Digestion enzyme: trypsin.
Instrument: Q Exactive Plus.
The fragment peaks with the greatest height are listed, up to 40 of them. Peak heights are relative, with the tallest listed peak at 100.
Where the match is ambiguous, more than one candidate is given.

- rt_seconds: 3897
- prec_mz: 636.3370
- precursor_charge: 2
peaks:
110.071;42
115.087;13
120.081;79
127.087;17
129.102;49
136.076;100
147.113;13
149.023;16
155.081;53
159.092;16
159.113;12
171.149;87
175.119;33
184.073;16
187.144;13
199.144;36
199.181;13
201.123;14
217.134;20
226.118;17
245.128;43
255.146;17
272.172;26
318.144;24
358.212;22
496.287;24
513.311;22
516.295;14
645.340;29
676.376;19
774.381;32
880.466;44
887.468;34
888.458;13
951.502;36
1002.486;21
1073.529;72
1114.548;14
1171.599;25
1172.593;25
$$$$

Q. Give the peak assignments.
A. 171.149 = a2 | 175.119 = y1 | 199.144 = b2 | 255.146 = y2-17 | 272.172 = y2 | 516.295 = y4 | 645.340 = y5 | 774.381 = y6 | 887.468 = y7 | 1002.486 = y8 | 1073.529 = y9 | 1172.593 = y10

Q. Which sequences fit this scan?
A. VVADLEEMLPR
Assignment confidence: 0.99

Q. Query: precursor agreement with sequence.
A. theoretical_mz=636.3368; error=+0.3 ppm.

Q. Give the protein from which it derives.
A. Carboxypeptidase Q (CPQ, A0AC11ASC3), residues 487 to 497; number of other genes with the same peptide: 1.